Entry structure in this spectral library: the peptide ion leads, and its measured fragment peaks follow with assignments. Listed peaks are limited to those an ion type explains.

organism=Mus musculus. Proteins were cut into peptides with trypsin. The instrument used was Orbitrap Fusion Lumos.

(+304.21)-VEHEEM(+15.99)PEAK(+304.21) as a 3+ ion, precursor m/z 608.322
(110.071,739) imm(H); (305.214,768) whole tag; (376.286,121) a1; (404.282,302) b1
(451.319,635) y1; (505.329,74) a2; (522.356,447) y2; (533.324,927) b2
(633.390,60) y3-H2O; (642.389,108) a3; (651.398,131) y3; (670.383,999) b3
(748.450,446) y4; (799.425,555) b4; (928.467,371) b5; (1075.502,104) b6
Match confidence: almost certain, 99%

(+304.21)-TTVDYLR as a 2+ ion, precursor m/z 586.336
(112.087,58) imm(R-NH3); (136.075,391) imm(Y); (157.108,29) y1-H2O; (158.092,137) y1-NH3
(175.119,690) y1; (271.175,134) y2-NH3; (288.203,74) y2; (305.214,450) whole tag
(316.150,86) int(TVD); (378.267,36) a1; (406.262,115) b1; (434.240,71) y3-NH3
(451.266,999) y3; (489.299,46) b2-H2O; (507.309,117) b2; (566.292,78) y4
(606.378,58) b3; (665.361,38) y5; (721.404,614) b4; (766.408,48) y6
(856.473,58) a5; (884.467,107) b5
Match confidence: almost certain, 99%